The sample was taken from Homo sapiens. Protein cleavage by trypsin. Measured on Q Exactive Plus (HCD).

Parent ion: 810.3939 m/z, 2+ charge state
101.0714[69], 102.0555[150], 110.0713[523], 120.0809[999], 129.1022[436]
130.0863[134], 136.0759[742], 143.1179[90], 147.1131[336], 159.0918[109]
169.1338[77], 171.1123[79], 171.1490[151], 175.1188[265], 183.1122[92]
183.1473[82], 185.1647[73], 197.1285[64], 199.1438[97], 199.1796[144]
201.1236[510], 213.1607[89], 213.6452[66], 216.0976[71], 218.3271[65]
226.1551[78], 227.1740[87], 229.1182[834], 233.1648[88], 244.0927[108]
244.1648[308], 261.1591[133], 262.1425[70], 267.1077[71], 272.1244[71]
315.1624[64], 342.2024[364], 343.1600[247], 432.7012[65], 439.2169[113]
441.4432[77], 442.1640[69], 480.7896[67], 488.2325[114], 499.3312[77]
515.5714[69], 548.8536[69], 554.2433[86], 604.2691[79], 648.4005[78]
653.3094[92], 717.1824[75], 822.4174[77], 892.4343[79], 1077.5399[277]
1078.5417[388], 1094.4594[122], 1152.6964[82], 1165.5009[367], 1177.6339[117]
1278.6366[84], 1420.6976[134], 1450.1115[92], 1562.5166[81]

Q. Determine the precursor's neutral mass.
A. 1618.773 Da, calculated as (m/z − 1.00728) × 2.

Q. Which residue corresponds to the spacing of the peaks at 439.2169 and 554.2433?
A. Here the gap is 115.0264, a match for aspartate (D) with its residue mass of 115.0269.

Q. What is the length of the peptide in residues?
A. Length: 13 residues.

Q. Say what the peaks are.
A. 147.11 is y1 +K, 439.22 is y3 +YE, 554.24 is y4 +D, 653.31 is y5 +V, 1094.46 is y8 +YYD, 1165.50 is y9 +A, 229.12 is b2 +DL, 342.20 is b3 +L, 129.10 is y1-H2O, 130.09 is y1-NH3, 201.12 is a2, 102.06 is Imm-E, 136.08 is Imm-Y

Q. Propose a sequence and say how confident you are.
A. DLLIAYYDVDYEK
P(correct): 99%

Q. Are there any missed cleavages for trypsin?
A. The peptide contains none.